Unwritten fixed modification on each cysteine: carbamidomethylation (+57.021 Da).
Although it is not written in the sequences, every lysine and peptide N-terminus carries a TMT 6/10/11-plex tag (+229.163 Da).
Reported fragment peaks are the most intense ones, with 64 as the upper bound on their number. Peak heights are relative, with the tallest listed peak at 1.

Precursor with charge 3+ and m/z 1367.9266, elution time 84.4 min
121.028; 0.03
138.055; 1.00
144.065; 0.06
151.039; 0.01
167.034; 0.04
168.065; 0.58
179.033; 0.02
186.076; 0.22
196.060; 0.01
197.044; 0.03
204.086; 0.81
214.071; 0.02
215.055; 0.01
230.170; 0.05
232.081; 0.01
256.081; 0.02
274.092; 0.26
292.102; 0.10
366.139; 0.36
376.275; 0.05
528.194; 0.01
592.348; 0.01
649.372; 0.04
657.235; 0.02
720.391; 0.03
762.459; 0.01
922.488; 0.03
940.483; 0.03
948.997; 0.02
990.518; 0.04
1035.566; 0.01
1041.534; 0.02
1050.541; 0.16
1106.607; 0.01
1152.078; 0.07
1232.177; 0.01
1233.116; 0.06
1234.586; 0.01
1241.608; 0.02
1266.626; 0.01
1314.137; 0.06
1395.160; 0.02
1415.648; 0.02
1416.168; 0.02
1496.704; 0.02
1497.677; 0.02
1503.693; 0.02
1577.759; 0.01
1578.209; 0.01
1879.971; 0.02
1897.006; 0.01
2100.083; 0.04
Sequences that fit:
1. N[Glycan:HexNAc4Hex5NeuAc2]SSLCALCIGSEK (confidence 0.90)
Mods: an N-glycan of composition HexNAc4Hex5NeuAc2 on N1
Calculated mass: 4100.7575 Da
Mass error: +0.1 ppm
Intensity explained: 89%
Backbone bonds with an ion: 8 of 12
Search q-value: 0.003
Organism: Bos taurus
Measured neutral mass: 4100.758 Da
Order not shown by the fragments: N1-L4, S11-E12
Marked peaks:
HexNAc fragment	138.055
HexNAc fragment	144.065
HexNAc-2H2O	168.065
HexNAc-H2O	186.076
HexNAc	204.086
intact tag	230.170
NeuAc-H2O	274.092
NeuAc	292.102
HexHexNAc	366.139
y1	376.275
Hex2HexNAc	528.194
y3	592.348
y4	649.372
HexHexNAcNeuAc	657.235
y5	762.459
y6	922.488
Y0^2+	948.997
y7	1035.566
Y1^2+	1050.541
y8	1106.607
Y2^2+	1152.078
Y3^2+	1233.116
y9	1266.626
Y4^2+	1314.137
Y5^2+	1395.160
b12-18	1503.693
Y0	1897.006
Y1	2100.083

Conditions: The sample was prepared from Bos taurus. Recorded for this sample: material: serum; time: 12-24 h after calving; mixed groups: retained placenta and physiologic puerperium samples plus pooled internal standard. Digested with trypsin. Spectrometer: Q Exactive.